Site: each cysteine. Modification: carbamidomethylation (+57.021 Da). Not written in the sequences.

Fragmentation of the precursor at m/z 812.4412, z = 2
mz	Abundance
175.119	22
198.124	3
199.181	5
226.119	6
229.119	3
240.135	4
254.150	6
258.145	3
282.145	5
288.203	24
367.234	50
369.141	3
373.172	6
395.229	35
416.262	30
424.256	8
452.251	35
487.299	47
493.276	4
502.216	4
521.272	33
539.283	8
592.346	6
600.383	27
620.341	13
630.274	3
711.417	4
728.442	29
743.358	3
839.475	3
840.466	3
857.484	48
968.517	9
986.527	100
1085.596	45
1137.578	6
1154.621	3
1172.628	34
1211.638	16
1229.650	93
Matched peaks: [(175.12, "y1"), (288.20, "y2"), (416.26, "y3"), (487.30, "y4"), (600.38, "y5"), (728.44, "y6"), (857.48, "y7"), (986.53, "y8"), (1085.60, "y9"), (1172.63, "y10"), (1229.65, "y11"), (282.15, "b3"), (395.23, "b4"), (452.25, "b5"), (539.28, "b6"), (1137.58, "b11"), (711.42, "y6-NH3"), (839.48, "y7-H2O"), (840.47, "y7-NH3"), (968.52, "y8-H2O"), (1154.62, "y10-H2O"), (1211.64, "y11-H2O"), (521.27, "b6-H2O"), (620.34, "b7-H2O"), (254.15, "a3"), (367.23, "a4"), (424.26, "a5"), (229.12, "int. VE"), (240.14, "int. IGS-H2O"), (258.15, "int. IGS"), (373.17, "int. GSVE")]
Potential peptides: {"[-17.0265]-QGLIGSVEEQLAQLR": "very high"}
Chemical formula: C70H118N20O24
Calculated mass: 1622.8628 Da
Matched intensity: 95%

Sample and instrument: The sample comes from Homo sapiens. Sample details: material: stimulated saliva; extract: LysC and trypsin digest; method: nano-LC C18 reversed phase, Q Exactive HF, top12 DDA HCD. Fragmentation type: HCD.